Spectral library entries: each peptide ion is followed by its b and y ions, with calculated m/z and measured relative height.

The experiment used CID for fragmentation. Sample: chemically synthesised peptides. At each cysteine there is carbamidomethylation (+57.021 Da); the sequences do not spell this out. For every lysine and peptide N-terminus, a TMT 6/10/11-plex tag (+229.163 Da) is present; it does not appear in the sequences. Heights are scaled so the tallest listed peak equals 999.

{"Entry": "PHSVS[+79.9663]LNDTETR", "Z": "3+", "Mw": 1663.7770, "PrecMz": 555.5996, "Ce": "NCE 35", "peaks": [[175.12, 50, "y1"], [253.63, 10, "y4(2+)"], [276.17, 50, "y2"], [325.69, 20, "b4(2+)"], [405.21, 10, "y3"], [409.19, 10, "b5(2+)"], [464.28, 40, "b2"], [465.74, 20, "b6(2+)"], [506.26, 539, "y4"], [508.21, 60, "y8(2+)"], [522.76, 999, "b7(2+)"], [580.27, 30, "b8(2+)"], [601.26, 20, "y10(2+)"], [621.28, 40, "y5"], [630.79, 10, "b9(2+)"], [650.38, 20, "b4"], [695.32, 30, "b10(2+)"], [735.33, 60, "y6"], [745.84, 70, "b11(2+)"], [848.41, 20, "y7"], [1015.41, 10, "y8"]]}

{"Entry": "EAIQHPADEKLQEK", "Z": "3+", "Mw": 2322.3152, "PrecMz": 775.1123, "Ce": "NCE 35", "peaks": [[359.21, 130, "b1"], [376.28, 160, "y1"], [404.73, 30, "b5(2+)"], [430.25, 130, "b2"], [488.77, 20, "b7(2+)"], [505.32, 70, "y2"], [543.33, 170, "b3"], [546.29, 30, "b8(2+)"], [552.36, 160, "y5(2+)"], [610.81, 30, "b9(2+)"], [616.88, 609, "y6(2+)"], [633.38, 100, "y3"], [671.39, 370, "b4"], [674.40, 90, "y7(2+)"], [709.92, 50, "y8(2+)"], [746.46, 160, "y4"], [758.44, 999, "y9(2+)"], [789.44, 90, "b10(2+)"], [808.45, 390, "b5"], [826.97, 140, "y10(2+)"], [845.98, 70, "b11(2+)"], [891.00, 60, "y11(2+)"], [905.50, 30, "b6"], [910.01, 140, "b12(2+)"], [947.54, 110, "y12(2+)"], [974.53, 220, "b13(2+)"], [976.54, 30, "b7"], [983.06, 300, "y13(2+)"], [1091.57, 350, "b8"], [1103.72, 30, "y5"], [1220.61, 40, "b9"], [1232.76, 70, "y6"], [1347.79, 30, "y7"], [1418.83, 10, "y8"], [1515.88, 60, "y9"]]}

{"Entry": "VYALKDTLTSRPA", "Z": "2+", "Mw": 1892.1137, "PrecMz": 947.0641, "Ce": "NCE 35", "peaks": [[329.24, 80, "b1"], [343.21, 30, "y3"], [430.24, 40, "y4"], [492.30, 110, "b2"], [531.29, 60, "y5"], [563.34, 130, "b3"], [574.86, 150, "b6(2+)"], [609.36, 10, "y9(2+)"], [625.38, 40, "b7(2+)"], [644.37, 60, "y6"], [665.90, 50, "y10(2+)"], [676.42, 90, "b4"], [681.92, 80, "b8(2+)"], [701.42, 110, "y11(2+)"], [732.45, 100, "b9(2+)"], [745.42, 939, "y7"], [775.96, 60, "b10(2+)"], [782.95, 210, "y12(2+)"], [854.01, 559, "b11(2+)"], [860.45, 190, "y8"], [902.54, 270, "b12(2+)"], [1033.68, 130, "b5"], [1148.71, 999, "b6"], [1217.71, 120, "y9"], [1249.76, 50, "b7"], [1330.79, 90, "y10"], [1362.84, 60, "b8"], [1401.83, 130, "y11"], [1463.89, 50, "b9"], [1550.92, 20, "b10"], [1564.89, 200, "y12"]]}

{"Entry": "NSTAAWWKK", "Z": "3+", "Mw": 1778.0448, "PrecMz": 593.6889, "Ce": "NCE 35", "peaks": [[344.21, 266, "b1"], [367.27, 133, "y2(2+)"], [376.28, 666, "y1"], [431.25, 133, "b2"], [460.31, 733, "y3(2+)"], [532.29, 200, "b3"], [553.35, 799, "y4(2+)"], [603.33, 266, "b4"], [624.39, 466, "y6(2+)"], [674.37, 999, "b5"], [674.91, 400, "y7(2+)"], [702.40, 866, "b8(2+)"], [718.43, 599, "y8(2+)"], [733.53, 599, "y2"], [860.45, 333, "b6"], [919.61, 266, "y3"], [1046.53, 67, "b7"], [1105.69, 67, "y4"]]}